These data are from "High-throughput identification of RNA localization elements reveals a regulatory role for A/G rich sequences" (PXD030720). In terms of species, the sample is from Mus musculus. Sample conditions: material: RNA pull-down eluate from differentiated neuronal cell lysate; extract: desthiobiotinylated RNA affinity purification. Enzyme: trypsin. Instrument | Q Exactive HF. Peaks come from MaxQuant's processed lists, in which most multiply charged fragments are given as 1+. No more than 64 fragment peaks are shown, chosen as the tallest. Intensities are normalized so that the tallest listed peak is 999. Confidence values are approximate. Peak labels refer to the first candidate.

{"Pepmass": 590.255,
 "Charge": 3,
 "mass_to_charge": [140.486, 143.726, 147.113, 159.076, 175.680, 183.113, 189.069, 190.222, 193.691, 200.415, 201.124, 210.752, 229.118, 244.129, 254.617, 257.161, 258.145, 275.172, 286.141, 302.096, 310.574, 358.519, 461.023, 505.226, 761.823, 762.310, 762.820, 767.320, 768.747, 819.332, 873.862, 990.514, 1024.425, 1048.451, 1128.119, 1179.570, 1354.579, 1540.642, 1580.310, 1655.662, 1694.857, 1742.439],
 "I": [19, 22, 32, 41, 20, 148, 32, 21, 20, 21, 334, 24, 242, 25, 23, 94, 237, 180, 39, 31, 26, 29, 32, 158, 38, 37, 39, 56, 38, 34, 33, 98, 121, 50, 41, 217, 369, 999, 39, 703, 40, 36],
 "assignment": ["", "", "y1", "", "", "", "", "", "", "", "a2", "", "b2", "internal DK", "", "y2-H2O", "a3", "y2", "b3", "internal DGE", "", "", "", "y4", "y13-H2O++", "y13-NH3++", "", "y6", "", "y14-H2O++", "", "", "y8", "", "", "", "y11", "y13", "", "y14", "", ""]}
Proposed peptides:
- LDGESDKEQFDDDQK (high, 99%)
Chemical formula: C72H109N19O33
Theoretical neutral mass: 1767.7435 Da
Bond coverage: 9 of 14
Taxon: Mus musculus
Precursor neutral mass: 1767.743 Da
Residues the ladder does not order: S5-K7, E8-Q9, F10-D11